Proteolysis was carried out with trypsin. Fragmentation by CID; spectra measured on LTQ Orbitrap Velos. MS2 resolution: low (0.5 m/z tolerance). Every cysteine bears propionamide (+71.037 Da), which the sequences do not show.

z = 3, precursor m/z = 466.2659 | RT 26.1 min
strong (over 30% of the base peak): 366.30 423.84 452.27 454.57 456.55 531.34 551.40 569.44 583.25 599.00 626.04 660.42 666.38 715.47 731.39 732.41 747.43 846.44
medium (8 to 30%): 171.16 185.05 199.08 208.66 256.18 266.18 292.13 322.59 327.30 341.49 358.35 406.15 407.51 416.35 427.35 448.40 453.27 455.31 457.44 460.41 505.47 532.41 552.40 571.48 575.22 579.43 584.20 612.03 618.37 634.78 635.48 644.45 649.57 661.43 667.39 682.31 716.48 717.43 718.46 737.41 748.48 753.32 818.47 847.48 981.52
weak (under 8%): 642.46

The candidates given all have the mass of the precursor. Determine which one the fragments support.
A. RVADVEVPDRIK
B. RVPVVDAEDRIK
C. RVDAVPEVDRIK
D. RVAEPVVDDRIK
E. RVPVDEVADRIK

B = RVPVVDAEDRIK.

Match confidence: very high
Peak annotations: y3 at 416.35 | y3++ at 208.66 | y4 at 531.34 | y4++ at 266.18 | y5 at 660.42 | y6 at 731.39 | y6++ at 366.30 | y7 at 846.44 | y7++ at 423.84 | y10++ at 571.48 | b2 at 256.18 | b4 at 452.27 | b5 at 551.40 | b6 at 666.38 | b7 at 737.41 | b9 at 981.52 | b10++ at 569.44 | b11++ at 626.04 | y5-H2O at 642.46 | precursor-H2O+++ at 460.41 | b4 isotope at 453.27 | y4 isotope at 532.41 | b5 isotope at 552.40 | y5 isotope at 661.43 | b6 isotope at 667.39 | y6 isotope at 732.41 | y7 isotope at 847.48